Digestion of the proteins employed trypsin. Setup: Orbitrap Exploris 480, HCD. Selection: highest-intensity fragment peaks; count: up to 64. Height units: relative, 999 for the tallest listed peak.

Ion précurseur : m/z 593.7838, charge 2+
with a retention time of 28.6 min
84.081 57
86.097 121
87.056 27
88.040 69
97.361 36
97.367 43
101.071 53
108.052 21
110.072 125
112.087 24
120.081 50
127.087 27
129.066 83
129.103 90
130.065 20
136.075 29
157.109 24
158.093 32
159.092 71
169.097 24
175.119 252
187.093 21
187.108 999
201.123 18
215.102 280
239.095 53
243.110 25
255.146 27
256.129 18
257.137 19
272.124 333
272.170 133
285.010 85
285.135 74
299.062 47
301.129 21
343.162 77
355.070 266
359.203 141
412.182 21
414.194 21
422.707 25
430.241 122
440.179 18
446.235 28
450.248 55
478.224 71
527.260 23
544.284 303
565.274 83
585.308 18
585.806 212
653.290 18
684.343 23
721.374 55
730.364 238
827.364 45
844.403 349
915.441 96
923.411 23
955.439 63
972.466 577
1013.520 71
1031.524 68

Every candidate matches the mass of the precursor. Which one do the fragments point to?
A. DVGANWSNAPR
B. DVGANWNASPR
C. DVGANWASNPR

Best fit: B
b and y ion matches: 11 for A, 13 for B and 11 for C.

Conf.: almost certain
Assignments: a2 = 187.108 | y9 = 972.466 | y7 = 844.403 | b3 = 272.124 | y5 = 544.284 | b2 = 215.102 | y1 = 175.119 | y6 = 730.364 | y3 = 359.203 | y2 = 272.170 | y4 = 430.241 | y8 = 915.441 | int. GA = 129.066 | b4 = 343.162 | y9-NH3(2+) = 478.224 | Imm-W = 159.092 | a1 = 88.040 | y9-NH3 = 955.439 | int. GA-CO = 101.071 | y1-NH3 = 158.093 | Imm-N = 87.056 | y2-NH3 = 255.146 | int. GAN = 243.110 | y7(2+) = 422.707 | Imm-R-NH3 = 112.087 | y1-H2O = 157.109 | y5-NH3 = 527.260 | int. NW = 301.129 | y7-NH3(2+) = 414.194 | b5-NH3 = 440.179 | int. ASP = 256.129